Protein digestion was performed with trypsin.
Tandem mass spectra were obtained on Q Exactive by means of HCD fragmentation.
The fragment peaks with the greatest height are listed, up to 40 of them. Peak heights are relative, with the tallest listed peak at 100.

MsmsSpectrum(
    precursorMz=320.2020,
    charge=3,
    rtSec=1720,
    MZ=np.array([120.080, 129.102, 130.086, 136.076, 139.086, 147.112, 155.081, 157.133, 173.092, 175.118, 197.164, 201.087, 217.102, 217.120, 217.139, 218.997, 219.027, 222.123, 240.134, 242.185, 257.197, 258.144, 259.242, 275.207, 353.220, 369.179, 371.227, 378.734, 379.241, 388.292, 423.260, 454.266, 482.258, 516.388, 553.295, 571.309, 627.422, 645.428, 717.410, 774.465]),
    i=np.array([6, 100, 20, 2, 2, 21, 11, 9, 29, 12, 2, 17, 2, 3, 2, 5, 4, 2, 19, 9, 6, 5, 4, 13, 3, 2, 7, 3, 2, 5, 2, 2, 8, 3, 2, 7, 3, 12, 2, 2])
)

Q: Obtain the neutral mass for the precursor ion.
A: Neutral mass: 957.584 Da; formula: (m/z − 1.00728) × 3.

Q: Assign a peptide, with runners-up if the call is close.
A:
1. LAEEKIKK, probability 99%

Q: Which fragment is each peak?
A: 129.102 = y_1-H2O, 130.086 = y_1-NH3, 147.112 = y_1, 157.133 = a_2, 257.197 = y_2-H2O, 275.207 = y_2, 353.220 = internal-EKI-H2O, 371.227 = internal-EKI, 378.734 = y_6-H2O 2+, 388.292 = y_3, 423.260 = y_7 2+, 516.388 = y_4, 553.295 = b_5-H2O, 571.309 = b_5, 627.422 = y_5-H2O, 645.428 = y_5, 774.465 = y_6

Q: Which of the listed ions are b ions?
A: b5.